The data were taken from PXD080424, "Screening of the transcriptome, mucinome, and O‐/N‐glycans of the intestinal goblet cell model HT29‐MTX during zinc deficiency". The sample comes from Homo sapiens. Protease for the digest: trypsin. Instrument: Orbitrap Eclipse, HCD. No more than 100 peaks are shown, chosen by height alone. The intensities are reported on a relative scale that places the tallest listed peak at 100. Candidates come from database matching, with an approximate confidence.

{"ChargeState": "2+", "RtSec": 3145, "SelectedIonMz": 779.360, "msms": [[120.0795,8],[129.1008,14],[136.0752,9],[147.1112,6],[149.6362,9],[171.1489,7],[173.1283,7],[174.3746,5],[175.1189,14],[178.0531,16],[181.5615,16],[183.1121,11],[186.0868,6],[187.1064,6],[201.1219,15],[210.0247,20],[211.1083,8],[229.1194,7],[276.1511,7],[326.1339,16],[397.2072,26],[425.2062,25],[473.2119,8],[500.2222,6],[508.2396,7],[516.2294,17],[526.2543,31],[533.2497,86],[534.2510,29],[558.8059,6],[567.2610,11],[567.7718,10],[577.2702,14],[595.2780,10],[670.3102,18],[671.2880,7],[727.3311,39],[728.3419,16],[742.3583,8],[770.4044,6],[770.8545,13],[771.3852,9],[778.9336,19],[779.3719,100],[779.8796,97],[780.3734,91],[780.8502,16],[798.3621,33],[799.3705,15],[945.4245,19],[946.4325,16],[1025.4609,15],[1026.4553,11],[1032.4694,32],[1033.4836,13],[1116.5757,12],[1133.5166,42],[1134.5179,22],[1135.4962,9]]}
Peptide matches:
  [Gln->pyro-Glu]-QVDVTSFAGHPC[Carbamidomethyl]TR (firm, 99%)
PTMs: cyclisation to pyroglutamate on the N-terminus and carbamidomethylation on C12 | Calculated monoisotopic mass: 1556.7042 Da | Explained intensity: 51% | Bonds covered: 10 of 13 | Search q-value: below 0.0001 | Protein match: Agrin (AGRN, O00468) | Species: Homo sapiens | Neutral mass: 1556.705 Da
Matched peaks: y4 (533.25), y10 (1133.52), y6 (727.33), y7 (798.36), y9 (1032.47), b5 (526.25), y4 isotope (534.25), a4 (397.21), b4 (425.21), y10 isotope (1134.52), y8 (945.42), y5 (670.31), y4-NH3 (516.23), y8 isotope (946.43), b3 (326.13), b10 (1025.46), y7 isotope (799.37), internal VT (201.12), y1 (175.12), precursor-NH3++ (770.85), y10++ (567.26), b10 isotope (1026.46), a2 (183.11), b6-H2O (595.28), immonium F (120.08), b2 (211.11), b5-H2O (508.24), internal VT-CO (173.13)